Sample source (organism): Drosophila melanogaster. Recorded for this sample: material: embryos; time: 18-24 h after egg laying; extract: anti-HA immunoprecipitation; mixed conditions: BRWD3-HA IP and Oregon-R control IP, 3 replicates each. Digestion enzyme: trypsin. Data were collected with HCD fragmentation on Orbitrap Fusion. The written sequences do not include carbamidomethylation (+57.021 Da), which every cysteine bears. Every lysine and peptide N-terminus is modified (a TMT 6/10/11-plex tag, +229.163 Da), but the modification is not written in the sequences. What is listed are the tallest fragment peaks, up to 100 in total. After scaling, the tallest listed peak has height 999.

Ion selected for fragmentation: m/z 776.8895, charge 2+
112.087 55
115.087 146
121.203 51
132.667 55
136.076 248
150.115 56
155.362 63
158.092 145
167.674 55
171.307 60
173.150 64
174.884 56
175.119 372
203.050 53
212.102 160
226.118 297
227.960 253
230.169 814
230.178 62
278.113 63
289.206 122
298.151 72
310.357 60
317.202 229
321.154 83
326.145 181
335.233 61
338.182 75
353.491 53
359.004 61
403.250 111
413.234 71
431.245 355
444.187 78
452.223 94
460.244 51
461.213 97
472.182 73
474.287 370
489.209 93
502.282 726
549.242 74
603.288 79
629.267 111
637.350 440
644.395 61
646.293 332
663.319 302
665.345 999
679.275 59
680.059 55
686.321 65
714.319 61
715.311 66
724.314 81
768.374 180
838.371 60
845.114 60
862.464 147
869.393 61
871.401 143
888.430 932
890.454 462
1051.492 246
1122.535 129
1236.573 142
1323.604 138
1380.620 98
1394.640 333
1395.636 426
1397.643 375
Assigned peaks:
175.119	y1 +R
338.182	y2 +Y
452.223	y3 +N
663.319	y5 +PN
888.430	y7 +PQ
1051.492	y8 +Y
1122.535	y9 +A
1236.573	y10 +N
317.202	b1 +S
431.245	b2 +N
502.282	b3 +A
665.345	b4 +Y
890.454	b6 +PQ
158.092	y1-17
321.154	y2-17
549.242	y4-17
646.293	y5-17
871.401	y7-17
413.234	b2-18
289.206	a1
403.250	a2
474.287	a3
637.350	a4
862.464	a6
768.374	precursor-17^2
212.102	internal PN
226.118	internal PQ
278.113	internal NY
326.145	internal PNN
489.209	internal PNNY
714.319	internal PQPNNY
112.087	imm. R-17
136.076	imm. Y
230.169	whole tag
Proposed sequence: SNAYPQPNNYR
Confidence in the match: almost certain
Lower-ranked matches: none close
Modified residues: only the fixed ones
Monoisotopic mass: 1551.7633 Da
Precursor error: +0.7 ppm
Share of listed intensity explained: 71%
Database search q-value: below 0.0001
Measured neutral mass: 1551.764 Da
Order not fixed by the main ion series: P5-Q6, P7-N8